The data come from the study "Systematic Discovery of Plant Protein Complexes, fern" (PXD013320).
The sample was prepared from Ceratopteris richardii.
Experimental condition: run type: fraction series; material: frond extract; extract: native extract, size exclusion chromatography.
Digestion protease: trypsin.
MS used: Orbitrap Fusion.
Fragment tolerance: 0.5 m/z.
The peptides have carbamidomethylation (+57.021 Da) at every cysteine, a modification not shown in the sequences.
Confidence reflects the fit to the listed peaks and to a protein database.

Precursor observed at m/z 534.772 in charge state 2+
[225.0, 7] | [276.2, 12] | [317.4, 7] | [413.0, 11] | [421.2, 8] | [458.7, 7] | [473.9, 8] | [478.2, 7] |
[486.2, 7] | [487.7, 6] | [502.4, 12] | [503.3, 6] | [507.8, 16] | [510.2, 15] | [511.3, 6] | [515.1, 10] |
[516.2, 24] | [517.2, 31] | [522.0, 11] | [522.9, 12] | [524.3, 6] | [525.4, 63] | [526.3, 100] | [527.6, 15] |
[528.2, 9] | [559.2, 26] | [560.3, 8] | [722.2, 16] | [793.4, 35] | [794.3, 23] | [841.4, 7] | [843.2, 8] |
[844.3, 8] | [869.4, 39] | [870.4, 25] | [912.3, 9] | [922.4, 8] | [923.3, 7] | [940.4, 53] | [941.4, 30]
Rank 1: KAFYPGEEK (near certain, 99%)
Modifications: none
Elemental formula: C50H73N11O15
Explained intensity: 50%
Bonds covered: 6 of 8
Protein match: heme oxygenase (biliverdin-producing) (KP509_35G031700, A0A8T2QF15)
Position in protein: 68-76
Precursor neutral mass: 1067.529 Da
Peak assignments: 276.2 [y2], 559.2 [y5], 722.2 [y6], 869.4 [y7], 940.4 [y8], 510.2 [b4], 793.4 [b7], 922.4 [b8], 525.4 [p-H2O++], 511.3 [b4 isotope], 560.3 [y5 isotope], 794.3 [b7 isotope], 870.4 [y7 isotope], 941.4 [y8 isotope]